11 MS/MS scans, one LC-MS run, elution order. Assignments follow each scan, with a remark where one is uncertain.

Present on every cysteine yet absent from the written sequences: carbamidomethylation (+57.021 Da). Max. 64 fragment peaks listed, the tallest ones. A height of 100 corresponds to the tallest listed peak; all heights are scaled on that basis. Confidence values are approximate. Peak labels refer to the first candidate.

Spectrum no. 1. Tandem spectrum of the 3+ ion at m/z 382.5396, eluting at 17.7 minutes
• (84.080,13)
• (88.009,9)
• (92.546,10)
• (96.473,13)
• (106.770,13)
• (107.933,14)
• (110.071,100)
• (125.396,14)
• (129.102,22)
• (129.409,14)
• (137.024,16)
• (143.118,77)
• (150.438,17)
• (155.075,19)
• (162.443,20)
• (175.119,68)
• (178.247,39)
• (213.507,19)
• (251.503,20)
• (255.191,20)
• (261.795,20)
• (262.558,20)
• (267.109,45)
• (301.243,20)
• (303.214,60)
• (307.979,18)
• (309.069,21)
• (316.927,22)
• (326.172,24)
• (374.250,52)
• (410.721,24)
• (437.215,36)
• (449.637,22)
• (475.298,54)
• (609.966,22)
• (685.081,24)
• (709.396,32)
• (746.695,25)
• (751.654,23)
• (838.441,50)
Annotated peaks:
y1 175.119
y2 303.214
y3 374.250
y4 475.298
y6 709.396
y7 838.441
b4 437.215
y7-H2O++ 410.721
a2 143.118
internal HE 267.109
imm K-NH3 84.080
imm H 110.071
Suggested sequence: AVHEYATAKR
Chance of being right: 99%
Intensity explained: 53%; Bond coverage: 6 of 9; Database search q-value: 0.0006

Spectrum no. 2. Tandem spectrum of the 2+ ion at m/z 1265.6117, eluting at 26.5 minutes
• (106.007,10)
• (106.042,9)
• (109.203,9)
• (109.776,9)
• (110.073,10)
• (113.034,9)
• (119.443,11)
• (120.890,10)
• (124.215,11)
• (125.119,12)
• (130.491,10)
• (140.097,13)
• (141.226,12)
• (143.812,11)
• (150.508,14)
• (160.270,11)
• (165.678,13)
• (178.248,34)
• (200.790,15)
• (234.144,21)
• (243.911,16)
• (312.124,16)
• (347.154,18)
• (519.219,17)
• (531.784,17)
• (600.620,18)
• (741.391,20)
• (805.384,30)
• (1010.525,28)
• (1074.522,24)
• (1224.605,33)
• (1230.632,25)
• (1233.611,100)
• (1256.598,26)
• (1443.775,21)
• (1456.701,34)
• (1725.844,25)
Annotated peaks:
y2 234.144
y7 805.384
y10 1074.522
y11 1230.632
b13 1456.701
b16 1725.844
y7-CH4SO 741.391
y10-CH4SO 1010.525
b3-H2O 312.124
prec-CH4SO++ 1233.611
prec-H2O++ 1256.598
Suggested sequence: EAEQSASEQQVLRPATPM[Oxidation]QQASK
Chance of being right: 60%

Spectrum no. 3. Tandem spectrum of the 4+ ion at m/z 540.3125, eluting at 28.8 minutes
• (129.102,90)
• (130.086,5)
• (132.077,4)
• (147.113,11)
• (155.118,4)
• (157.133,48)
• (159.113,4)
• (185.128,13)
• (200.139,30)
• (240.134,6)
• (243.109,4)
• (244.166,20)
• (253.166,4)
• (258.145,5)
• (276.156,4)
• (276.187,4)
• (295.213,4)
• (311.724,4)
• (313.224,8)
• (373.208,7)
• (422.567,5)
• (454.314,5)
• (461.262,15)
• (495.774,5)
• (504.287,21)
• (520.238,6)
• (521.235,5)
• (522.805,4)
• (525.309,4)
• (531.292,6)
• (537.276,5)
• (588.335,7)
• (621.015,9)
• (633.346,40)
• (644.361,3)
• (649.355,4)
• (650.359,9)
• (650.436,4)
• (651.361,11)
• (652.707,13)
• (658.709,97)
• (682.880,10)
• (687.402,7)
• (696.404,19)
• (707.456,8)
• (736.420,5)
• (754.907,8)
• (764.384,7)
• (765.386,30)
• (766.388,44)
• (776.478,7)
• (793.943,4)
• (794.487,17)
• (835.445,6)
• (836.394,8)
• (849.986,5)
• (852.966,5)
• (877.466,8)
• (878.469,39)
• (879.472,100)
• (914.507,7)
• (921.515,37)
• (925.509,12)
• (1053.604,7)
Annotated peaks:
y1 147.113
y2 276.156
y5 588.335
y6 687.402
y8 921.515
y8++ 461.262
y9++ 525.309
y11++ 633.346
y11+++ 422.567
y12++ 682.880
y14++ 754.907
y16++ 852.966
y17+++ 621.015
y18+++ 658.709
y19+++ 696.404
b2 185.128
b4 454.314
b5++ 276.187
b6 650.436
b7 707.456
b8 794.487
b14++ 736.420
y1-H2O 129.102
y1-NH3 130.086
y2-H2O 258.145
b8-H2O 776.478
a2 157.133
Suggested sequence: ALLRPVGSVSEKPHVAQLEK
Chance of being right: 99%
Intensity explained: 51%; Bond coverage: 15 of 19; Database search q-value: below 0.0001

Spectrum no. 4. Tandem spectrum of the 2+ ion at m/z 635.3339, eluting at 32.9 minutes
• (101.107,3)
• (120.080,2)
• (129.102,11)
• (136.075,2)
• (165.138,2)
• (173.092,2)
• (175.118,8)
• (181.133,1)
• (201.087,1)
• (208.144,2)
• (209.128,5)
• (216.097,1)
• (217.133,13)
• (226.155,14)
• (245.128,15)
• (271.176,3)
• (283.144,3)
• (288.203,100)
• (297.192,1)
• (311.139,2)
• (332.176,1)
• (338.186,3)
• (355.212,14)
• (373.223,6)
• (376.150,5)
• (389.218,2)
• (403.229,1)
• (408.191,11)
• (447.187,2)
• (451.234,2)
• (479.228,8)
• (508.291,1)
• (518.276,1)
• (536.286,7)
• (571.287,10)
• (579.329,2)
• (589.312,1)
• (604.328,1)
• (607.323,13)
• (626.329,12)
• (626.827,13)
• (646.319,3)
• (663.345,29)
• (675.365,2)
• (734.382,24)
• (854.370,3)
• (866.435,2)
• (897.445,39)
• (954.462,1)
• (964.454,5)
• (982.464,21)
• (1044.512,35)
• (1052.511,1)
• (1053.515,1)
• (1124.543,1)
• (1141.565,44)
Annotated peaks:
y1 175.118
y2 288.203
y3 403.229
y5 663.345
y5++ 332.176
y6 734.382
y7 897.445
y8 1044.512
y9 1141.565
y9++ 571.287
b2 226.155
b3 373.223
b4 536.286
b5 607.323
b8 982.464
y2-NH3 271.176
y5-NH3 646.319
y9-NH3 1124.543
b2-H2O 208.144
b2-NH3 209.128
b3-H2O 355.212
b4-H2O 518.276
b5-H2O 589.312
b8-H2O 964.454
a1 101.107
a4 508.291
a5 579.329
prec-H2O++ 626.329
prec-NH3++ 626.827
internal PF-CO 217.133
internal PF 245.128
internal FY-CO 283.144
internal FY 311.139
internal PYD 376.150
internal PFY 408.191
internal APYD 447.187
internal PFYA 479.228
imm F 120.080
imm Y 136.075
Suggested sequence: KPFYAPYDIR
Chance of being right: 99%
Intensity explained: 93%; Bond coverage: 8 of 9; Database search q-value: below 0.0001

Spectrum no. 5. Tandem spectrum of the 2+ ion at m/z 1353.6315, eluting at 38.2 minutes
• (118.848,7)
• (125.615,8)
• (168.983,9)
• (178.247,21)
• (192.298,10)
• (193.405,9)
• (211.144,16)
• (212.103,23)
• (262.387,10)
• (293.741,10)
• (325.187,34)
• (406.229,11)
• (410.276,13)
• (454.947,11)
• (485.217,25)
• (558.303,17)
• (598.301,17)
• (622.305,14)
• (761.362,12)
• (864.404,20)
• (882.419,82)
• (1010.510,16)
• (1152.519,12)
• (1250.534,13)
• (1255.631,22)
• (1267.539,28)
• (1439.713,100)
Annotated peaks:
y4 406.229
y6 622.305
y8 882.419
y9 1010.510
y13 1439.713
b2 211.144
b3 325.187
b5 598.301
b6 761.362
b9 1152.519
b10 1267.539
y8-H2O 864.404
internal PN 212.103
internal PNIC 485.217
internal PGFQK 558.303
Suggested sequence: LPNICYYNNDPGFQKPYSETTGK
Chance of being right: 90%
Intensity explained: 75%; Bond coverage: 10 of 22; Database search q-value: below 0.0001

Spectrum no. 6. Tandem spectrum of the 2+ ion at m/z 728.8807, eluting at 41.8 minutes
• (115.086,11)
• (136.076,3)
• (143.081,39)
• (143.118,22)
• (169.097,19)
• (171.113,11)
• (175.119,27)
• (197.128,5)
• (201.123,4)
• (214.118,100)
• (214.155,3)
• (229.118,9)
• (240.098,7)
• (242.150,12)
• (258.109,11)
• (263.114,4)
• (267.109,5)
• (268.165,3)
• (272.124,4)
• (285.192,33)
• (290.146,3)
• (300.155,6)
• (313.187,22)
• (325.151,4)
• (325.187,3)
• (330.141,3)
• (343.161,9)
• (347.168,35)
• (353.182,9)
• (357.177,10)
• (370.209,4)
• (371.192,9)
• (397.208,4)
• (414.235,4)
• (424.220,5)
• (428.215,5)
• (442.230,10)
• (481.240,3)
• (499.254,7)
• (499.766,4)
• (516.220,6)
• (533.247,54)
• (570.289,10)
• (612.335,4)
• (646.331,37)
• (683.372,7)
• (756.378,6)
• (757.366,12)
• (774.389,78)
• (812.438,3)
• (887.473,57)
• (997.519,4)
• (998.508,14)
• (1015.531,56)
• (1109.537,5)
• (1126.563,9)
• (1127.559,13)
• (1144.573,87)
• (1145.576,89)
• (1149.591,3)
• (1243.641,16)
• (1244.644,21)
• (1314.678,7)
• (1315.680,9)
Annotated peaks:
y1 175.119
y2 290.146
y3 347.168
y4 533.247
y5 646.331
y6 774.389
y7 887.473
y8 1015.531
y9 1144.573
y10 1243.641
y11 1314.678
b2 143.081
b3 214.118
b4 313.187
b5 442.230
b6 570.289
b7 683.372
y3-NH3 330.141
y4-NH3 516.220
y6-H2O 756.378
y6-NH3 757.366
y8-H2O 997.519
y8-NH3 998.508
y9-H2O 1126.563
b5-H2O 424.220
a2 115.086
a4 285.192
a5 414.235
internal AV-CO 143.118
internal AV 171.113
internal VE-CO 201.123
internal QI-CO 214.155
internal VE 229.118
internal EQ-H2O 240.098
internal QI 242.150
internal EQ 258.109
internal AVE 300.155
internal EQI-H2O 353.182
internal VEQ 357.177
internal QIQ 370.209
internal EQI 371.192
internal AVEQ 428.215
internal EQIQ 499.254
y9-H2O iso1 1127.559
y9 iso1 1145.576
y10 iso1 1244.644
y11 iso1 1315.680
Suggested sequence: AAAVEQIQIWGDR
Chance of being right: 99%
Intensity explained: 92%; Bond coverage: 11 of 12; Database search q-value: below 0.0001

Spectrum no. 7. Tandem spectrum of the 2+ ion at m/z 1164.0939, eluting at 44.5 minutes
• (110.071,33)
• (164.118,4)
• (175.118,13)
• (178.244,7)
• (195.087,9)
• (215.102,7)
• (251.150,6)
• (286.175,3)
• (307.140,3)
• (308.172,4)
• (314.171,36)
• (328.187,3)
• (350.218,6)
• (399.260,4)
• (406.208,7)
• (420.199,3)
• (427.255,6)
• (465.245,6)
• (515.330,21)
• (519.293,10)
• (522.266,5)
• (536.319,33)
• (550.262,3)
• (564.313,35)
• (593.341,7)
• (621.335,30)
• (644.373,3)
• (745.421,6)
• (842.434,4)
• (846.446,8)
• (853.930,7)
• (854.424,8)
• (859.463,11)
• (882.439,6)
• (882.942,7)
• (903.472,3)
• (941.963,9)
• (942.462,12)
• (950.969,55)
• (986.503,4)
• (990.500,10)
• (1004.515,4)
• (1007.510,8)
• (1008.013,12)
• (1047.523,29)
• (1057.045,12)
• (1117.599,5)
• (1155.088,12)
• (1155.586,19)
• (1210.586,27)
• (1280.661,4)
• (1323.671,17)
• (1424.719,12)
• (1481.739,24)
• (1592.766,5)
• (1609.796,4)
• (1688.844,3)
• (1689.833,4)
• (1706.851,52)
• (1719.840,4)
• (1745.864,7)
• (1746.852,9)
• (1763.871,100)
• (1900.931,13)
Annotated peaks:
y1 175.118
y5 515.330
y6 644.373
y7 745.421
y8 859.463
y9 990.500
y10 1047.523
y11 1210.586
y12 1323.671
y13 1424.719
y14 1481.739
y15 1609.796
y16 1706.851
y16++ 853.930
y17 1763.871
y17++ 882.439
y18 1900.931
y18++ 950.969
y19++ 1007.510
y20++ 1057.045
b2 215.102
b3 314.171
b4 427.255
b5 564.313
b6 621.335
b8 846.446
b9 903.472
b10 1004.515
b11 1117.599
b12 1280.661
y8-NH3 842.434
y15-NH3 1592.766
y16-H2O 1688.844
y16-NH3 1689.833
y17-H2O 1745.864
y17-NH3 1746.852
y18-H2O++ 941.963
y18-NH3++ 942.462
b10-H2O 986.503
a3 286.175
a4 399.260
a5 536.319
a6 593.341
prec-H2O++ 1155.088
prec-NH3++ 1155.586
internal HG 195.087
internal LH 251.150
internal LHG 308.172
internal DVL 328.187
internal VLH 350.218
internal HGPQ 420.199
internal DVLH 465.245
imm H 110.071
y16++ iso1 854.424
y17++ iso1 882.942
y19++ iso1 1008.013
Suggested sequence: VDVLHGPQGTLYGMNTEGGLIR
Chance of being right: 99%
Intensity explained: 95%; Bond coverage: 17 of 21; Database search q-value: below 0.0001

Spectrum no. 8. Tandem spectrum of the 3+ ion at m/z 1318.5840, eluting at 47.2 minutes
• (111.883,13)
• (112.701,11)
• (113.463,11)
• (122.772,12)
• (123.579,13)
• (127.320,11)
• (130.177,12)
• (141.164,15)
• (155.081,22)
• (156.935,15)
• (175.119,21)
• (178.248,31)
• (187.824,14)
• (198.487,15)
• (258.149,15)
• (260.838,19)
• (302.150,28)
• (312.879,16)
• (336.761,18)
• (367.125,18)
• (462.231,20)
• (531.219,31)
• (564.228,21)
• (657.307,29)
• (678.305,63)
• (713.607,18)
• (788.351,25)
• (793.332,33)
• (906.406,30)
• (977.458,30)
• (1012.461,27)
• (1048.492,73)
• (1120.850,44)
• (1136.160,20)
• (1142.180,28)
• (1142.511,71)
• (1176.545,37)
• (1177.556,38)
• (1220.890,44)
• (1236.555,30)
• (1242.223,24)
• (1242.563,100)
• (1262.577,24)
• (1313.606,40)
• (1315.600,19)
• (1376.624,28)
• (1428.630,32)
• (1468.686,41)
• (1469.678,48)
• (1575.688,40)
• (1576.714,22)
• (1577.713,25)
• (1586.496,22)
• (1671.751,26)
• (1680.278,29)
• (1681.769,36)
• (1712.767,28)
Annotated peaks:
y1 175.119
y4 462.231
y6 678.305
y7 793.332
y8 906.406
y9 977.458
y10 1048.492
y11 1176.545
y12 1313.606
y12++ 657.307
y13 1428.630
y14 1575.688
y14++ 788.351
y26++ 1468.686
y33+++ 1242.223
b5 531.219
y15-NH3 1671.751
b4-NH3 367.125
internal PGF 302.150
y11 iso1 1177.556
y33+++ iso1 1242.563
Suggested sequence: NDPGFPQM[Oxidation]DGKLDEEELGNYLFDHQAALDSEGTER
Chance of being right: 90%
Intensity explained: 48%; Bond coverage: 14 of 34; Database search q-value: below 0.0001

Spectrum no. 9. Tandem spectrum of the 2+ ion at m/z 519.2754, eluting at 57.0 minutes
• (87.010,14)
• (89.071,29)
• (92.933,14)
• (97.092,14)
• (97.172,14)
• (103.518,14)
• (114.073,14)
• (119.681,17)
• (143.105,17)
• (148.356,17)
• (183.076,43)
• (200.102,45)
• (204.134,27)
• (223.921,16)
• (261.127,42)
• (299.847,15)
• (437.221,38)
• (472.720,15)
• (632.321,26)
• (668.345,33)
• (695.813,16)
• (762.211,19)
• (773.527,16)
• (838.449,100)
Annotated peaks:
y2 204.134
y6 668.345
y8 838.449
b2 200.102
b2-NH3 183.076
b9-H2O++ 437.221
Suggested sequence: AQVAVNNHGK
Chance of being right: 90%
Intensity explained: 47%; Bond coverage: 3 of 9; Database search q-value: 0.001

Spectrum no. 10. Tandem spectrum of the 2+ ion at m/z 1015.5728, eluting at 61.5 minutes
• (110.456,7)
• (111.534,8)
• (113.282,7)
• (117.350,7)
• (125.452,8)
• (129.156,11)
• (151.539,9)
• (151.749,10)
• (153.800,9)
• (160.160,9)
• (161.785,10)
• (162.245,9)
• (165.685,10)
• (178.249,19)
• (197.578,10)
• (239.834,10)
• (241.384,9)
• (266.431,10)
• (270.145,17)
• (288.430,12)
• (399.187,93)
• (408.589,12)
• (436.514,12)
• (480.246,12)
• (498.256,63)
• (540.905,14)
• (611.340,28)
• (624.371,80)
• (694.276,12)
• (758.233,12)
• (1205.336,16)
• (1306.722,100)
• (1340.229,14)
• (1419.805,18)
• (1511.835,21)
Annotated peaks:
y5 611.340
b13 1306.722
b14 1419.805
Suggested sequence: SSQGLGNLLLSVHLDHVLK
Chance of being right: 60%

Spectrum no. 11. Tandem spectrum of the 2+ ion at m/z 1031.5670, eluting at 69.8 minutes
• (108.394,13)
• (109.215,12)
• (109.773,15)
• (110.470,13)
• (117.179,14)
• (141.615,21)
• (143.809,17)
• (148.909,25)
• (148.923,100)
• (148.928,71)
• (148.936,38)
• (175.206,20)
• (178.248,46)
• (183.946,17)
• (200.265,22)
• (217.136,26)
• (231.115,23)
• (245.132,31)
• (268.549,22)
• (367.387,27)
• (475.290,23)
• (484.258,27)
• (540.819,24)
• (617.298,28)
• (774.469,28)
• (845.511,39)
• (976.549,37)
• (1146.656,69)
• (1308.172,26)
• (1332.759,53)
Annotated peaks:
y4 475.290
y7 774.469
y8 845.511
y9 976.549
y11 1146.656
y13 1332.759
b2 245.132
b6 617.298
a2 217.136
Suggested sequence: MLASDVLSVAVMASIVNTLK
Chance of being right: 90%
Intensity explained: 36%; Bond coverage: 8 of 19; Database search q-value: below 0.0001

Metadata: The sample was obtained from Prevotella intermedia ATCC 25611 = DSM 20706. The sample: strain: ATCC 25611. Protein cleavage by trypsin. Measured on Orbitrap Fusion Lumos.